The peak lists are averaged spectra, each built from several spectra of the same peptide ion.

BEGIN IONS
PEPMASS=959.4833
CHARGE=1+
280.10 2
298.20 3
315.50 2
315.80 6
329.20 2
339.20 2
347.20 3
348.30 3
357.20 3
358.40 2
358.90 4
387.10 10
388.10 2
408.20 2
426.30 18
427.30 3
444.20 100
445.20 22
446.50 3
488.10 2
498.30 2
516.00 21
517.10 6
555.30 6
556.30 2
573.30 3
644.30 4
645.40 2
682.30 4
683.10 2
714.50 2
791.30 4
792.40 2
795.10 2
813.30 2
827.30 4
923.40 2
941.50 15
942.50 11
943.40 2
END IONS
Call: Q(-17.03)GFAEPSLK
Chance of being right: 99%
Formula: C44H66N10O14 | Monoisotopic mass: 958.4760 Da | Matched intensity: 71% | Cleavages seen: 3 of 8 | Source protein: Glutamine--tRNA ligase (glnS, P00962) | Protein's organism: Escherichia coli
Labelled peaks:
mz,ion
387.10,b4
388.10,b4 iso1
426.30,y4-H2O
427.30,y4-H2O iso1
444.20,y4
445.20,y4 iso1
516.00,b5
517.10,b5 iso1
573.30,y5
644.30,y6
645.40,y6 iso1
941.50,parent-H2O

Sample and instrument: The sample originates from Escherichia coli. Fragmentation used: CID. Low-resolution MS/MS; allow 0.5 m/z on fragment masses.